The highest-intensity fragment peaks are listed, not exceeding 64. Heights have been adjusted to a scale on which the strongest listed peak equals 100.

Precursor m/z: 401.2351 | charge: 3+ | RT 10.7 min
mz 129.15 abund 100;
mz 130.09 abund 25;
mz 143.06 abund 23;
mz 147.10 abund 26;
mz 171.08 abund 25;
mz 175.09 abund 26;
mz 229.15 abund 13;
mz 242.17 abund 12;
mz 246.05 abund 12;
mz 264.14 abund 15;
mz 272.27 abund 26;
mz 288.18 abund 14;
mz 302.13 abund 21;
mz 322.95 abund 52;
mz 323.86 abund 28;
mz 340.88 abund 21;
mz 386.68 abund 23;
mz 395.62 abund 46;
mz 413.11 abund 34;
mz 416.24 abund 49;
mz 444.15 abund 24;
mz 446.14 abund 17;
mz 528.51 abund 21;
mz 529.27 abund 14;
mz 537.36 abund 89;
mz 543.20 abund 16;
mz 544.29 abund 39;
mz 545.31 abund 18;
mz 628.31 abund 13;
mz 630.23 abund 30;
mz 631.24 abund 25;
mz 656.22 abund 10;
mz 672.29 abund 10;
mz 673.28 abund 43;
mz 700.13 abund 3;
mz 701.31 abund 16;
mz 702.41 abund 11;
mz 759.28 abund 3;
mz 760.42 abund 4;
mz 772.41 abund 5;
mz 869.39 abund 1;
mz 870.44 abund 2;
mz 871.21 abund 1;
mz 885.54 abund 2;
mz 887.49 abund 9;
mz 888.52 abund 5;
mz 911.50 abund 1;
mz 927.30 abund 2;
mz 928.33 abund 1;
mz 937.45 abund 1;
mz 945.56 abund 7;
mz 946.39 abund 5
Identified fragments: [(147.10, "y1"), (544.29, "y4"), (760.42, "y6"), (288.18, "y7(3+)"), (537.36, "y9(2+)"), (242.17, "b2"), (543.20, "b5"), (272.27, "b5(2+)"), (386.68, "b7(2+)"), (927.30, "b8"), (129.15, "y1-18"), (413.11, "y3-18"), (528.51, "b9(2+) or y9-18(2+)"), (395.62, "precursor-18(3+)"), (545.31, "y4 13C"), (928.33, "b8 13C")]
Possible peptides:
1) QIVTTDLRQK: 99%
Modified residues: none | Elemental formula: C51H92N16O17 | Error: +0.7 ppm | Cleavages seen: 9 of 9 | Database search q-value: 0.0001 | Protein match: Furin (Furin, P23188) | Residues: 350-359 | Taxon: Mus musculus | Order not shown by the fragments: none

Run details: Digestion: trypsin. The spectra come from Orbitrap Fusion, and fragmentation was by HCD. Fragment m/z values are accurate only to about 0.5.